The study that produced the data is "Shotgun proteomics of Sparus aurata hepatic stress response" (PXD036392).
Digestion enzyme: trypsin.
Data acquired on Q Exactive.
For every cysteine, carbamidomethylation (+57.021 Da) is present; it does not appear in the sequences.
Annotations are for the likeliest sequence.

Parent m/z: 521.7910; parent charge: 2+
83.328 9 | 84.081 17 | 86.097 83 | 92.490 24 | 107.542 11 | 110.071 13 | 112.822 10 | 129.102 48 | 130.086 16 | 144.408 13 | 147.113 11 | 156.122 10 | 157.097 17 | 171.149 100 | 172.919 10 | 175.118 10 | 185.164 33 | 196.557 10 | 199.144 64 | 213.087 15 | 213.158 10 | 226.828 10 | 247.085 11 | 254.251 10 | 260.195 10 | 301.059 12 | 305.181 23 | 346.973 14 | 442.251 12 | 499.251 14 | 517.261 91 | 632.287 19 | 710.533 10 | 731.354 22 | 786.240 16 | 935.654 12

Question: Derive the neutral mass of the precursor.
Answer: Subtract 1.00728 from the m/z and multiply the result by 2: 1041.567 Da.

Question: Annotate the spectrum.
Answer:
y1 +K 147.113
y3 +TG 305.181
y5 +PD 517.261
y6 +D 632.287
y7 +V 731.354
b2 +VV 199.144
y1-H2O 129.102
y1-NH3 130.086
y5-H2O 499.251
a2 171.149
int VI-CO 185.164
int DP 213.087
int VI 213.158
immonium K-NH3 84.081
immonium L/I 86.097

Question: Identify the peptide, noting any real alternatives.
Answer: VVIVDPDTGK (firm)

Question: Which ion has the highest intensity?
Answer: m/z 171.149: a2, the first 2 residues (VV), charge 1+, minus CO.

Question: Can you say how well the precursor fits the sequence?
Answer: Calculation gives m/z 521.7926, hence an error of -3.0 ppm.

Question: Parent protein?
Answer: Desmoplakin (DSP, A0A671Y523), residues 2313 to 2322.